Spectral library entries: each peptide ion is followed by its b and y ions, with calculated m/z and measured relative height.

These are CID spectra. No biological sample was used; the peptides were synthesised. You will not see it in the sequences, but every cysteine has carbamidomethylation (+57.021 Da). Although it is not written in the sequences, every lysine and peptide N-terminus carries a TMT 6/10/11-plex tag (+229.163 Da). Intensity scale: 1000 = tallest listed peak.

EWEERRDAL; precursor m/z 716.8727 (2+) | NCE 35
315.688 = 10 [y5²⁺]
359.213 = 180 [b1]
380.209 = 20 [y6²⁺]
474.267 = 90 [y4]
480.243 = 40 [b5²⁺]
537.770 = 530 [y8²⁺]
545.292 = 60 [b2]
558.293 = 210 [b6²⁺]
615.807 = 1000 [b7²⁺]
630.368 = 560 [y5]
651.325 = 470 [b8²⁺]
674.335 = 390 [b3]
759.411 = 140 [y6]
803.377 = 520 [b4]
888.453 = 20 [y7]
959.478 = 150 [b5]
1074.533 = 110 [y8]

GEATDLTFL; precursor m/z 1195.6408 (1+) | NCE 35
416.234 = 70 [b2]
487.271 = 70 [b3]
588.319 = 80 [b4]
703.346 = 1000 [b5]
816.430 = 420 [b6]
917.478 = 580 [b7]
1064.546 = 540 [b8]

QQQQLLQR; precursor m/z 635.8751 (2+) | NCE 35
303.178 = 30 [y2]
358.229 = 130 [b1]
416.262 = 50 [y3]
486.287 = 110 [b2]
529.346 = 60 [y4]
614.346 = 1000 [b3]
657.404 = 60 [y5]
742.405 = 250 [b4]
785.463 = 100 [y6]
855.489 = 300 [b5]
913.521 = 200 [y7]
968.573 = 270 [b6]
1096.631 = 160 [b7]

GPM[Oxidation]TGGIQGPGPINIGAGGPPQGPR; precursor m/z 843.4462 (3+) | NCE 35
272.172 = 30 [y2]
287.192 = 45 [b1]
326.182 = 60 [y6²⁺]
329.193 = 105 [y3]
383.204 = 15 [y8²⁺]
447.233 = 45 [y10²⁺]
457.252 = 45 [y4]
503.775 = 60 [y11²⁺]
531.280 = 60 [b3]
554.305 = 90 [y5]
560.797 = 105 [y12²⁺]
617.339 = 105 [y13²⁺]
632.328 = 75 [b4]
651.357 = 791 [y6]
665.865 = 209 [y14²⁺]
689.349 = 90 [b5]
694.376 = 30 [y15²⁺]
708.379 = 254 [y7]
742.902 = 567 [y16²⁺]
746.370 = 134 [b6]
765.400 = 567 [y8]
771.413 = 821 [y17²⁺]
835.442 = 105 [y18²⁺]
836.437 = 134 [y9]
859.455 = 373 [b7]
891.984 = 60 [y19²⁺]
893.459 = 1000 [y10]
920.495 = 60 [y20²⁺]
949.006 = 75 [y21²⁺]
987.513 = 657 [b8]
999.529 = 209 [y22²⁺]
1006.543 = 298 [y11]
1044.535 = 493 [b9]
1073.047 = 105 [y23²⁺]
1120.586 = 358 [y12]
1121.573 = 90 [y24²⁺]
1141.587 = 164 [b10]
1198.609 = 224 [b11]
1233.670 = 30 [y13]
1295.661 = 15 [b12]
1330.723 = 90 [y14]
1387.744 = 30 [y15]
1408.746 = 179 [b13]
1484.797 = 30 [y16]
1522.789 = 45 [b14]
1541.818 = 30 [y17]
1635.873 = 30 [b15]
1763.931 = 15 [b17]
1877.974 = 15 [b19]

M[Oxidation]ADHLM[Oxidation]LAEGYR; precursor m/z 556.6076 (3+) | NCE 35
350.668 = 1000 [b4²⁺]
395.204 = 400 [y3]
407.210 = 200 [b5²⁺]
480.728 = 500 [b6²⁺]
484.747 = 200 [y8²⁺]
524.246 = 500 [y4]
537.270 = 400 [b7²⁺]
563.270 = 200 [b3]
572.788 = 300 [b8²⁺]
595.283 = 700 [y5]
637.310 = 400 [b9²⁺]
665.820 = 200 [b10²⁺]
700.329 = 600 [b4]
708.367 = 1000 [y6]
855.403 = 700 [y7]
968.487 = 100 [y8]

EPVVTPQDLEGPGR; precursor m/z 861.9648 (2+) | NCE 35
329.193 = 10 [y3]
359.213 = 390 [b1]
386.215 = 250 [y4]
456.266 = 30 [b2]
515.257 = 20 [y5]
555.334 = 120 [b3]
628.341 = 520 [y6]
654.402 = 200 [b4]
682.862 = 40 [y13²⁺]
743.368 = 50 [y7]
755.450 = 250 [b5]
852.503 = 340 [b6]
968.480 = 340 [y9]
980.561 = 50 [b7]
1069.527 = 250 [y10]
1095.588 = 430 [b8]
1168.596 = 140 [y11]
1208.672 = 40 [b9]
1267.664 = 30 [y12]
1337.715 = 240 [b10]
1364.717 = 1000 [y13]
1394.736 = 30 [b11]
1548.811 = 20 [b13]

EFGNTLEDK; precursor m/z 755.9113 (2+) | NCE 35
359.213 = 230 [b1]
376.276 = 740 [y1]
491.303 = 190 [y2]
506.281 = 120 [b2]
563.303 = 80 [b3]
620.345 = 150 [y3]
677.346 = 220 [b4]
733.429 = 150 [y4]
778.393 = 120 [b5]
834.477 = 110 [y5]
891.477 = 110 [b6]
948.520 = 70 [y6]
1005.541 = 220 [y7]
1020.520 = 250 [b7]
1135.547 = 1000 [b8]
1152.610 = 330 [y8]